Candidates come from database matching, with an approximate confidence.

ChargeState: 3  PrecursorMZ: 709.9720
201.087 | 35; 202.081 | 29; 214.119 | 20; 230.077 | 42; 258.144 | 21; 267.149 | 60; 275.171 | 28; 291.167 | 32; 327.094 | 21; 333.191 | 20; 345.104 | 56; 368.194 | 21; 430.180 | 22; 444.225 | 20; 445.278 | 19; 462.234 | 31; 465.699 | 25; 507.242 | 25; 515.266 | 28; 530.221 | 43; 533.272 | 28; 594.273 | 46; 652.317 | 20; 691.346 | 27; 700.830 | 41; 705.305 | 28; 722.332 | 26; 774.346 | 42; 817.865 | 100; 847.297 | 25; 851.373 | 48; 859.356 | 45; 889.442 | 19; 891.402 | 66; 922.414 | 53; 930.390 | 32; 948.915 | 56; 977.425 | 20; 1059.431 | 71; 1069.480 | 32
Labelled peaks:
291.167	y2
430.180	b8^2+
465.699	b9^2+
507.242	y4
530.221	b10^2+
594.273	y5
705.305	y6-NH3
722.332	y6
851.373	y7
859.356	b8
922.414	y8
930.390	b9
1059.431	b10
1069.480	y9
Shortlist:
* QDRDSGAEAEFAEQSSESK(+57.02) | 0.30
* QDRDSGAEAEFAEQSSE(+57.02)SK | 0.10
* another sequence or form | 0.60

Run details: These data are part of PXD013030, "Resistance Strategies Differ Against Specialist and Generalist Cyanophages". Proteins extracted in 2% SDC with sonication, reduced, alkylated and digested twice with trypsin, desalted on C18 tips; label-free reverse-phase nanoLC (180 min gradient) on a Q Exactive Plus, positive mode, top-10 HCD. Recorded for this sample: organism: Synechococcus; treatment: cyanophage infection. enzyme=trypsin. Dissociation method: HCD.